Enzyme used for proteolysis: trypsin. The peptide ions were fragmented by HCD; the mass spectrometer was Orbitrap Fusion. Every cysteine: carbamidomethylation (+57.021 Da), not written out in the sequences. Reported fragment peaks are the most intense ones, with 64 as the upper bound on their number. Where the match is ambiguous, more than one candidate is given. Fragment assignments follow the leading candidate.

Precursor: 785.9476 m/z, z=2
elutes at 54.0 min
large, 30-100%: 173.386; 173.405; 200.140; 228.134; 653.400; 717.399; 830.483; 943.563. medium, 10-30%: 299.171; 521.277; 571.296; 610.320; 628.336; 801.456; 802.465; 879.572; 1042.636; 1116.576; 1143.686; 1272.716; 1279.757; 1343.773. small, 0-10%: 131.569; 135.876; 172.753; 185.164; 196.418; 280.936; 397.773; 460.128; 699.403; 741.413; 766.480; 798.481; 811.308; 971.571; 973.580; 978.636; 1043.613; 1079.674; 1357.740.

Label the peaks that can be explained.
521.277 y5
717.399 y7
830.483 y8
943.563 y9
1042.636 y10
1143.686 y11
1272.716 y12
1343.773 y13
228.134 b2
299.171 b3
628.336 b6
741.413 b7
653.400 y7-CH4SO
766.480 y8-CH4SO
879.572 y9-CH4SO
978.636 y10-CH4SO
1279.757 y13-CH4SO
610.320 b6-H2O
200.140 a2
571.296 int PVGM[Oxidation]VA

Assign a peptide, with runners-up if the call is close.
NIAETVLIPVGM[Oxidation]VAK [very strong]

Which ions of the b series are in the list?
b2, b3, b6 and b7.

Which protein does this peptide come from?
Uncharacterized protein (FEAC_23670, A0A0D8FRH9), residues 62 to 76.